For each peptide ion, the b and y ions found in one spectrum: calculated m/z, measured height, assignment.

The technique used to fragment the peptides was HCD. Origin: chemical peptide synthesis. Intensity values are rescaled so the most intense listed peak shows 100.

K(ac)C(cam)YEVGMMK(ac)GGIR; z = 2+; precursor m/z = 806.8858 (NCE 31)
175.12 = 7% y1
331.14 = 37% b2
345.22 = 1% y3
402.25 = 13% y4
494.21 = 18% b3
572.35 = 8% y5
623.25 = 16% b4
703.39 = 11% y6
722.32 = 2% b5
834.43 = 11% y7
891.45 = 100% y8
990.52 = 46% y9
1119.56 = 37% y10
1282.63 = 66% y11
1442.66 = 15% y12

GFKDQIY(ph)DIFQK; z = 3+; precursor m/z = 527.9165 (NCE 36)
147.11 = 68% y1
205.10 = 14% b2
275.17 = 41% y2
422.24 = 100% y3
448.22 = 26% b4
535.32 = 33% y4
576.28 = 59% b5
650.35 = 59% y5
689.36 = 28% b6
893.38 = 86% y6
1006.46 = 9% y7
1047.42 = 26% b8

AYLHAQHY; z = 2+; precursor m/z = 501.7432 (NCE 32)
182.08 = 20% y1
235.11 = 86% b2
319.14 = 100% y2
328.15 = 95% y5++
348.19 = 5% b3
384.69 = 56% y6++
411.21 = 12% b7++
447.20 = 14% y3
466.22 = 24% y7++
485.25 = 18% b4
518.24 = 67% y4
556.29 = 19% b5
655.29 = 98% y5
684.35 = 33% b6
768.38 = 61% y6
821.41 = 10% b7
931.44 = 4% y7

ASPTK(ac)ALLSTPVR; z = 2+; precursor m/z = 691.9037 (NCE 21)
175.12 = 1% y1
371.24 = 9% y3
472.29 = 10% y4
527.28 = 4% b5
559.32 = 15% y5
598.32 = 5% b6
612.87 = 100% y11++
656.39 = 3% y12++
672.40 = 11% y6
711.40 = 7% b7
785.49 = 7% y7
824.49 = 8% b8
856.53 = 10% y8
911.52 = 4% b9
1012.57 = 1% b10
1026.63 = 3% y9
1127.68 = 1% y10
1224.73 = 2% y11

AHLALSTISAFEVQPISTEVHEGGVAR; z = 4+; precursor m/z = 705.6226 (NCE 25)
393.22 = 2% b4
447.76 = 4% b9++
451.24 = 7% y13+++
459.27 = 2% y5
483.27 = 2% b10++
506.31 = 4% b5
527.77 = 2% y10++
556.81 = 4% b11++
571.28 = 9% y11++
588.31 = 2% y6
593.34 = 3% b6
618.98 = 3% y17+++
621.33 = 9% b12++
627.83 = 4% y12++
670.86 = 3% b13++
676.35 = 100% y13++
694.39 = 6% b7
725.37 = 5% y7
740.38 = 18% y14++
789.92 = 22% y15++
807.47 = 9% b8
824.44 = 3% y8
854.44 = 17% y16++
894.50 = 3% b9
927.97 = 21% y17++
963.49 = 4% y18++
965.54 = 7% b10
1007.01 = 7% y19++
1054.53 = 2% y10
1112.61 = 3% b11
1141.56 = 4% y11
1241.65 = 8% b12
1340.72 = 2% b13
1351.70 = 7% y13

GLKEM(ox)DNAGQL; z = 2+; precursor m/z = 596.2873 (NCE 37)
132.10 = 100% y1
171.11 = 39% b2
260.16 = 29% y2
299.21 = 16% b3
317.18 = 13% y3
345.66 = 5% b6++
402.68 = 34% b7++
428.25 = 50% b4
438.20 = 71% b8++
466.71 = 26% b9++
575.29 = 42% b5
690.31 = 50% b6
804.36 = 63% b7
875.39 = 34% b8
932.41 = 34% b9
1021.46 = 8% y9
1060.47 = 13% b10

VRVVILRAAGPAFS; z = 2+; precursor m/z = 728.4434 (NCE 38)
106.05 = 10% y1
253.12 = 43% y2
256.18 = 59% b2
355.25 = 10% b3
418.80 = 35% b7++
421.21 = 24% y4
454.31 = 24% b4
478.23 = 6% y5
518.34 = 20% b10++
566.87 = 14% b11++
567.40 = 31% b5
602.39 = 27% b12++
675.92 = 35% b13++
678.91 = 24% y13++
680.48 = 20% b6
776.40 = 12% y8
889.49 = 35% y9
1002.57 = 47% y10
1101.64 = 55% y11
1200.71 = 100% y12